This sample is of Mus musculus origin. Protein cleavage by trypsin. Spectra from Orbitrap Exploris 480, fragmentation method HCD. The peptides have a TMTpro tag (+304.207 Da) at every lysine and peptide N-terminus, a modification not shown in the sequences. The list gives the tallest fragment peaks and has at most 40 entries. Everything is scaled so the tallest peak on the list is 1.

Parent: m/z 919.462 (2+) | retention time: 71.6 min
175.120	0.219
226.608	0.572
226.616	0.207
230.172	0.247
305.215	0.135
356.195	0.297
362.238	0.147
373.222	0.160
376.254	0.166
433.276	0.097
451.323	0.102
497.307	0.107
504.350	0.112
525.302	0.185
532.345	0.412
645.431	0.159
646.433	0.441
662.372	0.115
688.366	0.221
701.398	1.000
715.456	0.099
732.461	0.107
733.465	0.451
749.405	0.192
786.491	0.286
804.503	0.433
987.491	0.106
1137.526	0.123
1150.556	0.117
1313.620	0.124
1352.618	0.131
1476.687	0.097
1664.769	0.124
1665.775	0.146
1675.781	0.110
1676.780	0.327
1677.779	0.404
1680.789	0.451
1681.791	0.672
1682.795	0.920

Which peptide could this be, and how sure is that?
GYYYNGDSAGLPTR, 99%

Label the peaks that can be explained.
{"y1": 175.120, "cleaved tag": 305.215, "y3-NH3": 356.195, "b1": 362.238, "y3": 373.222, "a2": 497.307, "b2": 525.302, "b3": 688.366, "y7": 701.398, "y10": 987.491, "b7": 1137.526, "y11": 1150.556, "y12": 1313.620, "b10": 1352.618, "y13": 1476.687}

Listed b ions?
b1, b2, b3, b7 and b10.

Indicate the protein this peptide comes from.
Ubiquitin-like modifier-activating enzyme ATG7 (Atg7, Q9D906), residues 45 to 58.

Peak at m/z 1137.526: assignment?
m/z 1137.526 is labelled b7, which refers to the first 7 residues (GYYYNGD), charge 1+.